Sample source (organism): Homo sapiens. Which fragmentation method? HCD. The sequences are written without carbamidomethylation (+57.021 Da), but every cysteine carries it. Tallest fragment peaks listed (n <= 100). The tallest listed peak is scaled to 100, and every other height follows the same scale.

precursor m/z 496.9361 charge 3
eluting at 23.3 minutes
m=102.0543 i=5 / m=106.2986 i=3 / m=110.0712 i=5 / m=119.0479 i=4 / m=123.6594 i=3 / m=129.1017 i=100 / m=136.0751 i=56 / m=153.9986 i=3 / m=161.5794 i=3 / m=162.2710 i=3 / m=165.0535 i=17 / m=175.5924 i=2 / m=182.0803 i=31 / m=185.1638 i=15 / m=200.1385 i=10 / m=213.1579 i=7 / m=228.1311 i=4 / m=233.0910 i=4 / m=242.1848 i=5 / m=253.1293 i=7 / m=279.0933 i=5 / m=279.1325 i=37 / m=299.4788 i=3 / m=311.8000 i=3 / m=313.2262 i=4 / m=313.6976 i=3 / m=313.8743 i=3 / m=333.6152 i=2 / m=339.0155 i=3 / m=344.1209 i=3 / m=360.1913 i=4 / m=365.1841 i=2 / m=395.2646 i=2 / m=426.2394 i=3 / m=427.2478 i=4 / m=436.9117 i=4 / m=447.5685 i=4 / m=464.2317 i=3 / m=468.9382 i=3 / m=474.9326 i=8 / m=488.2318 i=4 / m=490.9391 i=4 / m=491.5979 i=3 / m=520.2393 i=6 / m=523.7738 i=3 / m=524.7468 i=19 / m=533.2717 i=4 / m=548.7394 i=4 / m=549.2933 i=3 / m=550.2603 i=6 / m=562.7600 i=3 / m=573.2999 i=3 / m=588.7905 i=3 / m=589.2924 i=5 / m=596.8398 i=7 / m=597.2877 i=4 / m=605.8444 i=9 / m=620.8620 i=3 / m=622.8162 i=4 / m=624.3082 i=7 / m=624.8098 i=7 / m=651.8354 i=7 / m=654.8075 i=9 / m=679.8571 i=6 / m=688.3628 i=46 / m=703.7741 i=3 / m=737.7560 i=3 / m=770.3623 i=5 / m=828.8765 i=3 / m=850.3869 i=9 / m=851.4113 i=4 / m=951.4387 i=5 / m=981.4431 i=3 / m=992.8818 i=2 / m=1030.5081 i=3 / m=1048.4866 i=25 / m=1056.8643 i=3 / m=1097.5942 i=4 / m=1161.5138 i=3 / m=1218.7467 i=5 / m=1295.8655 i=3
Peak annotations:
182.0803 → y1+ +Y
279.1325 → y2+ +P
520.2393 → y5+ +PGS
850.3869 → y8+ +SDK
951.4387 → y9+ +T
1048.4866 → y10+ +P
524.7468 → y10++
588.7905 → y11++ +K
624.3082 → y12++ +A
688.3628 → y13++ +K
242.1848 → b2+ +IK
313.2262 → b3+ +A
605.8444 → b12++
679.8571 → y13-NH3++
596.8398 → b12-H2O++
490.9391 → p-H2O+++
200.1385 → internal KA
136.0751 → imm(Y)
589.2924 → y11++ isotope
624.8098 → y12++ isotope
Likeliest peptide: IKAKPTSDKPGSPY, 90%
Modifications: none
Error: -8.0 ppm
Share of listed intensity explained: 46%
Cleavages seen: 9 of 13
From protein: Long-chain-fatty-acid--CoA ligase 4 (ACSL4, O60488)
Taxon: Homo sapiens
Neutral mass: 1487.786 Da